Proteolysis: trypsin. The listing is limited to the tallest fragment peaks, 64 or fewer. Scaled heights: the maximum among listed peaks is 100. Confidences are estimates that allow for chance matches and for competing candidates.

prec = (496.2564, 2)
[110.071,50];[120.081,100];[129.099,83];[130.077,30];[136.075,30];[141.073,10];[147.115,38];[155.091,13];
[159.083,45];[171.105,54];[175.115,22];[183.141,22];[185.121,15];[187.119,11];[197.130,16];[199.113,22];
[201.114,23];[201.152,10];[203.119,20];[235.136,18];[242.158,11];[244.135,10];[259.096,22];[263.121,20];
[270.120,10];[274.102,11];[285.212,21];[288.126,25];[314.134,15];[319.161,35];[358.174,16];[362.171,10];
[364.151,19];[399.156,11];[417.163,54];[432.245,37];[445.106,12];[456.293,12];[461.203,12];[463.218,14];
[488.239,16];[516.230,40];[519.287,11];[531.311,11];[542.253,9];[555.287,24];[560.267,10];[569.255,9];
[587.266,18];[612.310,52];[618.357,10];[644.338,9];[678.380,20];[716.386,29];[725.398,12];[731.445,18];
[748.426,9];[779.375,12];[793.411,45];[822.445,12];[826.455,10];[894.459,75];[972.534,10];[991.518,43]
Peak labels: 120.08 F immonium; 147.12 y1; 314.13 b3; 319.16 y3; 362.17 int. DFV; 364.15 int. TDF; 432.25 y4; 461.20 b4; 463.22 int. TDFV; 531.31 y5; 542.25 b5-H2O; 560.27 b5; 678.38 y6; 793.41 y7; 894.46 y8
Peptide matches: {"PTDFVIGDK": "99%"}
PTMs: none; Monoisotopic mass: 990.5022 Da; Precursor mass error: -4.0 ppm; Share of listed intensity explained: 30%; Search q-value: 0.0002; Observed mass: 990.498 Da; Cleavage: one end was not made by the enzyme